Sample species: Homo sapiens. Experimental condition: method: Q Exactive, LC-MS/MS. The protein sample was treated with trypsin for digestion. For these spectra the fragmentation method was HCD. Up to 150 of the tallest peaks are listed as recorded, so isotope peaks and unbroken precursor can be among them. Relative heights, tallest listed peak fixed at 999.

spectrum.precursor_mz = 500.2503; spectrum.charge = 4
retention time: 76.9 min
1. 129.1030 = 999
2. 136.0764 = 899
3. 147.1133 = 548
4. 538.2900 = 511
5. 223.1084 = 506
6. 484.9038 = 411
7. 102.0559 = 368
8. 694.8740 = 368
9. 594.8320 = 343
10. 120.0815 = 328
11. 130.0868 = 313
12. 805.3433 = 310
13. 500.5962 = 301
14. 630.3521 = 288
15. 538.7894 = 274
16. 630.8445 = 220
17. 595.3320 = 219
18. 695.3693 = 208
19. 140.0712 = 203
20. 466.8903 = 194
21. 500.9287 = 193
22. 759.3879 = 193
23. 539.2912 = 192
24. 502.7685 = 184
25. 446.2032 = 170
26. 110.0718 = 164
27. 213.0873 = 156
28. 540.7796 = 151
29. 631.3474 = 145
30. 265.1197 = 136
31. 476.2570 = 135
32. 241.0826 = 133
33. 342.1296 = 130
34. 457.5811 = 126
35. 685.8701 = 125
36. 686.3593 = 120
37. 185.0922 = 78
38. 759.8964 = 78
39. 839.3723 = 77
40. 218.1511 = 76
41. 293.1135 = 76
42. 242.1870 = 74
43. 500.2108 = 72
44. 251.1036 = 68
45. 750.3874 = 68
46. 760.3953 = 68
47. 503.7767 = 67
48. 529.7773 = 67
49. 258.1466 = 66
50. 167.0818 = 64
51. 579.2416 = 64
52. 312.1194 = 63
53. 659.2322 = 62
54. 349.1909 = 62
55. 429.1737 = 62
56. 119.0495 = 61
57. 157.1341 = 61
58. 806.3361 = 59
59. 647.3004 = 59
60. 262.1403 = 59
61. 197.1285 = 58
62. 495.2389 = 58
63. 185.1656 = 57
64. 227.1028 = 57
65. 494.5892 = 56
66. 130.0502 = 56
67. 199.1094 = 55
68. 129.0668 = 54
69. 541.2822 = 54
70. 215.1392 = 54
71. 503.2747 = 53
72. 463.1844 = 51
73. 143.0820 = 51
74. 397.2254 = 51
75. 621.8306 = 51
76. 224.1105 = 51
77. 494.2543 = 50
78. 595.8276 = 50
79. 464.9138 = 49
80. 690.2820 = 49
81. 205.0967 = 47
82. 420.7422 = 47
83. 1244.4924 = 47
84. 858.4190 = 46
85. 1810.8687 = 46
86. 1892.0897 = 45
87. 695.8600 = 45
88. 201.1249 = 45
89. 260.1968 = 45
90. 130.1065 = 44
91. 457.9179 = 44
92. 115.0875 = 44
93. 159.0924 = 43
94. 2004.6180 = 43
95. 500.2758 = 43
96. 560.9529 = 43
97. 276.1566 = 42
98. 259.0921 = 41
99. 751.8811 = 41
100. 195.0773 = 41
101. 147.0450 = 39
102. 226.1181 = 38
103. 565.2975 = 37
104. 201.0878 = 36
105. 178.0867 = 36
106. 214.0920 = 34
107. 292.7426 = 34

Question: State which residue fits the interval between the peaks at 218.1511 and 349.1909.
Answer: Gap 131.0398: methionine (M), residue mass 131.0405.

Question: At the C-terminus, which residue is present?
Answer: Lysine, written K.

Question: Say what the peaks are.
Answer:
y1	147.1133
y2	218.1511
y3	349.1909
y8++	502.7685
y9++	538.2900
y10++	594.8320
y11++	630.3521
y12++	694.8740
y13++	759.3879
y14+++	560.9529
y1-H2O	129.1030
y1-NH3	130.0868
y2-NH3	201.1249
y8-NH3++	494.2543
y9-NH3++	529.7773
y11-NH3++	621.8306
y12-H2O++	685.8701
y12-NH3++	686.3593
y13-H2O++	750.3874
b2-H2O	213.0873
b4-H2O	463.1844
a1	102.0559
internal-EA	201.0878
internal-SY-CO	223.1084
internal-EE-H2O	241.0826
internal-SY	251.1036
internal-KE	258.1466
internal-EE	259.0921
internal-YE-CO	265.1197
internal-YE	293.1135
imm(Y)	136.0764
y1-H2O isotope	130.1065
b2-H2O isotope	214.0920
internal-SY-CO isotope	224.1105
y8++ isotope	503.2747
y8++ 2nd isotope	503.7767
y9++ isotope	538.7894
y9++ 2nd isotope	539.2912
y10++ isotope	595.3320
y12++ isotope	695.3693
y13++ isotope	759.8964
y13++ 2nd isotope	760.3953

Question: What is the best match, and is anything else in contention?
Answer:
1. ETSYEEALANQRKEMAK (confidence 99%)

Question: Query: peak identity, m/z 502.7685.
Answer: At m/z 502.7685: y8++, corresponding to the last 8 residues (NQRKEMAK), charge 2+.

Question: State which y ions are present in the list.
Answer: y1, y2, y3, y8, y9, y10, y11, y12, y13 and y14.

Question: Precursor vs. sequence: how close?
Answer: Taking 500.2454 as the calculated m/z, the error equals +9.8 ppm.

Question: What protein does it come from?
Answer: Ribosome-binding protein 1 (RRBP1, Q9P2E9), residues 35 to 51.